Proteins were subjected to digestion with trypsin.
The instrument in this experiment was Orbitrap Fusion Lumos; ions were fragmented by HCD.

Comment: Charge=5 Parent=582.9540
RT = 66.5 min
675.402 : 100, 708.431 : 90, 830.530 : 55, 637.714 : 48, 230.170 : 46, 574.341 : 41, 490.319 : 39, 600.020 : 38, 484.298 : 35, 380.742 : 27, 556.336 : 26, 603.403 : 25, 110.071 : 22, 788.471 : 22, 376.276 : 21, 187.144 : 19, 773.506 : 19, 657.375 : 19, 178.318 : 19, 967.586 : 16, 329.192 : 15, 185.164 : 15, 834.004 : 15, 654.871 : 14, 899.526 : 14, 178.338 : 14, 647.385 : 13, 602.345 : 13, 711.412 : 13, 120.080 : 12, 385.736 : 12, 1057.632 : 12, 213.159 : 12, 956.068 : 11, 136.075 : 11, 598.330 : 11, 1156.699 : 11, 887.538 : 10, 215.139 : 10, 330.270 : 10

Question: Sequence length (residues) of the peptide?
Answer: Residue count: 21.

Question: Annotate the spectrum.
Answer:
376.276  y1
490.319  y2
603.403  y3
773.506  y5
830.530  y6
967.586  y7
484.298  y7++
834.004  y12++
556.336  y12+++
899.526  y13++
600.020  y13+++
956.068  y14++
637.714  y14+++
675.402  y15+++
708.431  y16+++
574.341  b3
788.471  b5
887.538  b6
657.375  b4-H2O
329.192  b4-H2O++
385.736  b5-H2O++
185.164  int(LV-CO)
187.144  int(TL-CO)
213.159  int(LV)
215.139  int(TL)
110.071  imm(H)
230.170  whole tag

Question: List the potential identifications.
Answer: TDK[+229.1629]TLVLLMGK[+229.1629]EGVHGGLINK[+229.1629]
Match probability: 99%

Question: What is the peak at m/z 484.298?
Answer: Peak at m/z 484.298, assigned y7++: the last 7 residues (HGGLINK), charge 2+.

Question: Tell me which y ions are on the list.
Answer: y1, y2, y3, y5, y6, y7, y12, y13, y14, y15 and y16.

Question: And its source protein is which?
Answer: Profilin-1 (PFN1, P07737), residues 106 to 126.

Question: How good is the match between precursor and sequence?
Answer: -0.3 ppm, based on a calculated m/z of 582.9542.